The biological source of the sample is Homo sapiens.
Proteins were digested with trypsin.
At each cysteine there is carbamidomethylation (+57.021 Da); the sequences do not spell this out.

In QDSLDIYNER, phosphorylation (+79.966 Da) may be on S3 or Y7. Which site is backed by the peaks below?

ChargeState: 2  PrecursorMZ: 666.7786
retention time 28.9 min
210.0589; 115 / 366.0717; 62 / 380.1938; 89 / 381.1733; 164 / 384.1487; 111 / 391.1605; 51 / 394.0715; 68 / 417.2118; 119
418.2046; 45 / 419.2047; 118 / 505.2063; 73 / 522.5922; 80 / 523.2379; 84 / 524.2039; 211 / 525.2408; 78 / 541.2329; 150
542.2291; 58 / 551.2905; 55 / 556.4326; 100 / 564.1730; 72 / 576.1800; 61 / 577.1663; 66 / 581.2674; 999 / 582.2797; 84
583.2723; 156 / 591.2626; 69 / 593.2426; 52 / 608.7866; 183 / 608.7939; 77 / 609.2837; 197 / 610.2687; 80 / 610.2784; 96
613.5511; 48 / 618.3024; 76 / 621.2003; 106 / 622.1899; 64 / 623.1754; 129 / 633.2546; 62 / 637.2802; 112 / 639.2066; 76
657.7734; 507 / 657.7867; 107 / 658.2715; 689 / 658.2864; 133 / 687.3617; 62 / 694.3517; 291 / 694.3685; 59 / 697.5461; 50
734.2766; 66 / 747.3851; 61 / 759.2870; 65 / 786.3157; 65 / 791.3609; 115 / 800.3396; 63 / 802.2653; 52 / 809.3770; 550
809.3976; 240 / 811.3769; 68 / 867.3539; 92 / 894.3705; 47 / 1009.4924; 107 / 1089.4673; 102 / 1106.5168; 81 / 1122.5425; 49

Checked against y4+ at 581.2674, y5+ at 694.3517 and y6+ at 809.3770: S3 fits, no fit for Y7. The modification is on S3: QDS[+79.9663]LDIYNER.

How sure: very high
Annotation:
y3+	418.2046
y4+	581.2674
y5+	694.3517
y6+	809.3770
y8+	1089.4673
b5+	639.2066
y6-H2O+	791.3609
y9-H3PO4+	1106.5168
b6-H2O+	734.2766
parent-H2O++	657.7734
parent-H2O++ isotope	658.2715